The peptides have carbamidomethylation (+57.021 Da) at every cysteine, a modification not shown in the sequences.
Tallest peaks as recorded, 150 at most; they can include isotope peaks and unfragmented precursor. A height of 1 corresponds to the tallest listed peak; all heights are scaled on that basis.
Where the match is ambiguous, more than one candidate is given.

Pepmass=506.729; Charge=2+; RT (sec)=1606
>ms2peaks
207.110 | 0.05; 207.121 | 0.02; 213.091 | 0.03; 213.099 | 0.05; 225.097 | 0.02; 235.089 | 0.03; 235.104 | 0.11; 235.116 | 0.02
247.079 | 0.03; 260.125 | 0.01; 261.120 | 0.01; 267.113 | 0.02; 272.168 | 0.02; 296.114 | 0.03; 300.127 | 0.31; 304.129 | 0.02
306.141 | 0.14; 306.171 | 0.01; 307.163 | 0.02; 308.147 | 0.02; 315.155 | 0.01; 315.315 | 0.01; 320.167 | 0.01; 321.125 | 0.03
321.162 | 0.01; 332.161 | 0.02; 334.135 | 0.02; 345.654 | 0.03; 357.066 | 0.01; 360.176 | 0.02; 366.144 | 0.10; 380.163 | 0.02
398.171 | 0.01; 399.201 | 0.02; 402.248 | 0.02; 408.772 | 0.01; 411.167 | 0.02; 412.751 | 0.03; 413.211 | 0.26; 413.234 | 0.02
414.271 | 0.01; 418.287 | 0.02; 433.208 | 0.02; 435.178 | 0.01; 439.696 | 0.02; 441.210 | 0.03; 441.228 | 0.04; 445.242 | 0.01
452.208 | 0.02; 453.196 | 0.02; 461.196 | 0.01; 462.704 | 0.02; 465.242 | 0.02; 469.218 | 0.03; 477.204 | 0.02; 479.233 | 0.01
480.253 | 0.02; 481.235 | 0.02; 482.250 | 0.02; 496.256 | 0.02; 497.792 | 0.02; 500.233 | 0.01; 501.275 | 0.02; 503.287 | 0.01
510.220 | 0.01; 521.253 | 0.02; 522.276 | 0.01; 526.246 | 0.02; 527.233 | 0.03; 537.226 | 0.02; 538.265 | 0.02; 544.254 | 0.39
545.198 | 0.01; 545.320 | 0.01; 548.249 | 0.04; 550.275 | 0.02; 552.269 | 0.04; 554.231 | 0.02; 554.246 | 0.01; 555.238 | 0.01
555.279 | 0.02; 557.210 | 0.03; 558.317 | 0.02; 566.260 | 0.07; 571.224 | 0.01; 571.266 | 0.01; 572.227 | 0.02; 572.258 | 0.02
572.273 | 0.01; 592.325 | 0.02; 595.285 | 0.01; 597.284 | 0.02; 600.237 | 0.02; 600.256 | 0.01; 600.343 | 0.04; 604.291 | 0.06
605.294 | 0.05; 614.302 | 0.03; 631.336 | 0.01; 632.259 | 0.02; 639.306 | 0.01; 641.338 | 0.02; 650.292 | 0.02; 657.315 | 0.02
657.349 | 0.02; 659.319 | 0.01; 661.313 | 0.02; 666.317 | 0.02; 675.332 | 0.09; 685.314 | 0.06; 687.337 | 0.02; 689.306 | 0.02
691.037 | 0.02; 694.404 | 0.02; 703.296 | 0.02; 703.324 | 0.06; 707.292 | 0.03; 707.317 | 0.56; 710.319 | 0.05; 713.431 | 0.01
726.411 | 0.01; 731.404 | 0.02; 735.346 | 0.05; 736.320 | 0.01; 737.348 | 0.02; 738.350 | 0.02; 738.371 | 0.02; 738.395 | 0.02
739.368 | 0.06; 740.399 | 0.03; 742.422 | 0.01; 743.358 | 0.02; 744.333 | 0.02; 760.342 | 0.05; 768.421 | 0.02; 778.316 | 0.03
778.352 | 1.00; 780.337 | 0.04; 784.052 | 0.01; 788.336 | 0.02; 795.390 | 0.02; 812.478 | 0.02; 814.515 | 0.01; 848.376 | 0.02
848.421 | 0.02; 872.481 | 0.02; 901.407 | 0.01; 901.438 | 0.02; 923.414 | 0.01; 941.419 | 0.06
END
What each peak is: y4++ at 207.11 | y2+ at 213.10 | internal SH at 225.10 | b2+ at 235.10 | y3+ at 300.13 | b3+ at 306.14 | internal MLS at 332.16 | internal YAY at 398.17 | y4+ at 413.21 | b8++ at 469.22 | internal AYML at 479.23 | y5-H2O+ at 526.25 | y5+ at 544.25 | b5+ at 600.26 | y6-H2O+ at 689.31 | y6+ at 707.32 | y7-H2O+ at 760.34 | y7+ at 778.35 | y8-H2O+ at 923.41 | y8+ at 941.42
Possible identities:
* AYAYMLSHG: very high, 99%
Calculated monoisotopic mass: 1011.4484 Da
Share of listed intensity explained: 52%
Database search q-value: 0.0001
Protein: Probable glycine dehydrogenase (decarboxylating) subunit 2 (gcvPB, Q9A354)
Location: 365-373
Taxon: Caulobacter vibrioides
Measured neutral mass: 1011.443 Da
Termini: one end was not made by the enzyme
Order not shown by the fragments: none

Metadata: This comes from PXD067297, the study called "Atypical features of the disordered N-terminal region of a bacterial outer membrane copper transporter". The biological material was derived from Caulobacter vibrioides NA1000. The sample: strain: NA1000; medium: PYE. Enzymatic digestion was performed using trypsin. The spectra were recorded on timsTOF Pro.